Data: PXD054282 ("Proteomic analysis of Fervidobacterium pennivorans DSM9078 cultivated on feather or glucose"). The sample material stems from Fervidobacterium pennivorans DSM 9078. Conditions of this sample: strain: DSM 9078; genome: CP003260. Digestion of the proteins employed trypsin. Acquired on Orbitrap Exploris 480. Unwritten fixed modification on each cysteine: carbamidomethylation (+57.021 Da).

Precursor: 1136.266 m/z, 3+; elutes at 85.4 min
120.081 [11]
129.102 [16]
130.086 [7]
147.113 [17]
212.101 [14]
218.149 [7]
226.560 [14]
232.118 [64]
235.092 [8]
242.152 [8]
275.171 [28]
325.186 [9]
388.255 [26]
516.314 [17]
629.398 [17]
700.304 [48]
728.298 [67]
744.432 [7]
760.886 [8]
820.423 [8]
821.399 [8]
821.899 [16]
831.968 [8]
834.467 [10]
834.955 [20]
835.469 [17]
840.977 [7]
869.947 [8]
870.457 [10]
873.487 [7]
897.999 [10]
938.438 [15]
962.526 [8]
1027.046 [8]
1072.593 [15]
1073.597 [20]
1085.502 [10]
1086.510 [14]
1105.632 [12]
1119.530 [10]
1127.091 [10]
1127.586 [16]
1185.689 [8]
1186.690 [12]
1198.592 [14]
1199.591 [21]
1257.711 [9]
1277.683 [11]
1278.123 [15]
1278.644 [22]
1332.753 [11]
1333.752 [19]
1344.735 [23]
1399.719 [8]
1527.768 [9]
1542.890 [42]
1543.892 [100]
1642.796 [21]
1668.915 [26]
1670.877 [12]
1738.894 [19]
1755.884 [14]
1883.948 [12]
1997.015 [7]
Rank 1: ILKDAGHVTAVGDEGGFAPNLSSNEEAIQLLIK
How sure: 90%
Close rivals: nothing close
Modified residues: none
Elemental formula: C150H244N40O50
Bonds covered: 8 of 32
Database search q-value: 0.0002
Taxon: Fervidobacterium pennivorans
Ion assignments: 147.113 = y1; 1257.711 = y11; 1344.735 = y12; 1668.915 = y15; 834.955 = y15 2+; 834.467 = b8; 1105.632 = b11; 1277.683 = b13; 760.886 = b16 2+; 1738.894 = b18; 869.947 = b18 2+; 129.102 = y1-H2O; 130.086 = y1-NH3; 1278.644 = y25-NH3 2+; 120.081 = F immonium